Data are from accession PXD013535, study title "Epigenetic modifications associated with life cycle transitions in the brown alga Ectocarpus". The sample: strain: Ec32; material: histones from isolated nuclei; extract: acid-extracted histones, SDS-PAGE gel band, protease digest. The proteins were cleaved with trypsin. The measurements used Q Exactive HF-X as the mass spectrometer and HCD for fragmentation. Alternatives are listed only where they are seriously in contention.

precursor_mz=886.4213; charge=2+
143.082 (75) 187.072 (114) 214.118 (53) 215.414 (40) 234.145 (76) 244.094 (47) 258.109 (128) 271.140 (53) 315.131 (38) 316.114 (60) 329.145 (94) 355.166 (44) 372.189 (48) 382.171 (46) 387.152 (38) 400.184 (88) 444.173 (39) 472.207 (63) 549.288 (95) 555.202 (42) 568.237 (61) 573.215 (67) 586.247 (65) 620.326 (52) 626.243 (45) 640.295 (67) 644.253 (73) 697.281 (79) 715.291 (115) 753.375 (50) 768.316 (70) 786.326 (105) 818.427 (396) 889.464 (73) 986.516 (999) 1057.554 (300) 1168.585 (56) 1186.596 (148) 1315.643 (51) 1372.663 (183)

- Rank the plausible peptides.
  AAAGEGEEAPAPTASDISK
Confidence: very high
Other candidates: -

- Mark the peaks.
  * 986.516 = y10
* 818.427 = y8
* 1057.554 = y11
* 1372.663 = y14
* 1186.596 = y12
* 258.109 = int AGE
* 715.291 = b8
* 187.072 = int GE
* 786.326 = b9
* 549.288 = y5
* 329.145 = int AAGE
* 400.184 = b5
* 697.281 = b8-18
* 234.145 = y2
* 143.082 = b2
* 889.464 = y9
* 768.316 = b9-18
* 586.247 = b7
* 472.207 = int PTASD
* 568.237 = b7-18
* 316.114 = int EGE
* 1168.585 = y12-18
* 214.118 = b3
* 271.140 = b4
* 620.326 = y6
* 1315.643 = y13
* 372.189 = a5
* 244.094 = int GEG
* 382.171 = b5-18
* 315.131 = int AGEG
* 387.152 = int GEEA

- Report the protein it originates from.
  Beta-hydroxyacyl-ACP dehydratase (Esi_0309_0028, D7FWP0), residues 59 to 77.